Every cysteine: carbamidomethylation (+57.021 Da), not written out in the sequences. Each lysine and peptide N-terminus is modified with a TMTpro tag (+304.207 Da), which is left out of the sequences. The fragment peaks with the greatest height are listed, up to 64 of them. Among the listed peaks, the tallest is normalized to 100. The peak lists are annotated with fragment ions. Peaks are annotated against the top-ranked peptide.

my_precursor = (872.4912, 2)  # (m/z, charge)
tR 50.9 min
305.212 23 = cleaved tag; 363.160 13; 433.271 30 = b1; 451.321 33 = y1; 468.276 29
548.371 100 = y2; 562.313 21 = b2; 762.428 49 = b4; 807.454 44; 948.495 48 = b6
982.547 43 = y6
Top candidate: QETVADFTPK
Match confidence: almost certain, 99%
Mods: only the fixed ones
Matched intensity: 80%
From protein: Pre-mRNA-processing factor 40 homolog A (PRPF40A, O75400)
Protein positions: 366-375
Neutral mass: 1742.968 Da

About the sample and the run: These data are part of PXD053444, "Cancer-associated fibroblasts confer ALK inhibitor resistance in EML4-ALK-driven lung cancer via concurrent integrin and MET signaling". Derived from Homo sapiens. The study asks how cancer-associated fibroblasts make EML4-ALK-driven non-small cell lung cancer cells resistant to ALK kinase inhibitors. Cell-type-specific labelling with amino acid precursors (CTAP) was combined with TMTpro 16-plex expression proteomics to compare cancer cells in monoculture and in coculture with fibroblasts, treated with vehicle (DMSO) or an ALK inhibitor, with 4 replicates each. All runs here are high-pH fractions of one multiplexed pool. Recorded for this sample: run type: fraction series; extract: whole proteome (no phospho-enrichment); tmt channels: vehicle (DMSO) or ALK inhibitor (AL1), monoculture or coculture with fibroblasts, 4 replicates each; fraction: 12. The digest was prepared with trypsin. Spectrometer: Q Exactive.